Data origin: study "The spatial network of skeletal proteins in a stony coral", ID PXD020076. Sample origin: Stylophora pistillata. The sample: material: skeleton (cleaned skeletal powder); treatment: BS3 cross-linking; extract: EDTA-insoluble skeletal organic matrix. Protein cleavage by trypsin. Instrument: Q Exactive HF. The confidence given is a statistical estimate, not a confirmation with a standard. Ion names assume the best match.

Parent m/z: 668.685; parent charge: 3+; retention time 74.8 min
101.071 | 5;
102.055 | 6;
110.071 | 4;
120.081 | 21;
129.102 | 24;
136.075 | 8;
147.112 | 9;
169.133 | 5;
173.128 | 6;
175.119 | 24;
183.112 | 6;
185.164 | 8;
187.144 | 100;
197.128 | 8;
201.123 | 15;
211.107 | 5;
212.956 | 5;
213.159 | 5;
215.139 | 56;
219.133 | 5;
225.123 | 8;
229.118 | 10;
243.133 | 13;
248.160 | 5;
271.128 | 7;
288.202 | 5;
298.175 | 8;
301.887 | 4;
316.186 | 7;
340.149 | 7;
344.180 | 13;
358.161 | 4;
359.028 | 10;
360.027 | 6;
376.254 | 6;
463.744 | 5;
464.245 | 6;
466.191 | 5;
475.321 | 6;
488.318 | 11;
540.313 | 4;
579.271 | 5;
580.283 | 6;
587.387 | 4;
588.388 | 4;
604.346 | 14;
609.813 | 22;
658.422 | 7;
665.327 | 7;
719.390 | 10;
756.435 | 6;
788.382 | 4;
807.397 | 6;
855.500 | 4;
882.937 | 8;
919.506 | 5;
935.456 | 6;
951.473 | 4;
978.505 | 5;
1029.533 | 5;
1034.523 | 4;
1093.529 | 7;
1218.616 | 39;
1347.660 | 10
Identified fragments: a2 187.144 | b2 215.139 | y11 1218.616 | y1-H2O 129.102 | y11^2 609.813 | internal-SI 201.123 | internal-LE 243.133 | internal-TLE 344.180 | internal-EV 229.118 | y6 719.390 | y12 1347.660 | y1 147.112 | b3-H2O 298.175 | b2-H2O 197.128 | internal-LE-H2O 225.123 | y12-H2O^2 665.327 | internal-EVE-H2O 340.149 | b3 316.186 | Imm-E 102.055 | internal-SI-H2O 183.112 | y4 475.321 | internal-SI-CO 173.128 | y3 376.254 | y8 919.506 | internal-EV-H2O 211.107 | y2 248.160 | y9 1034.523 | y14^2 788.382 | internal-EVE 358.161
Proposed sequence: TITLEVEPSDSIEN(deam)VKTK
Chance of being right: 0.98
Modified residues: deamidation on N14 | Monoisotopic mass: 2003.0310 Da | Backbone bonds with an ion: 12 of 17 | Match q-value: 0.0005 | Neutral mass: 2003.033 Da | Residues the ladder does not order: T1-I2, E5-V6, P8-S9, S11-I12, E13-N14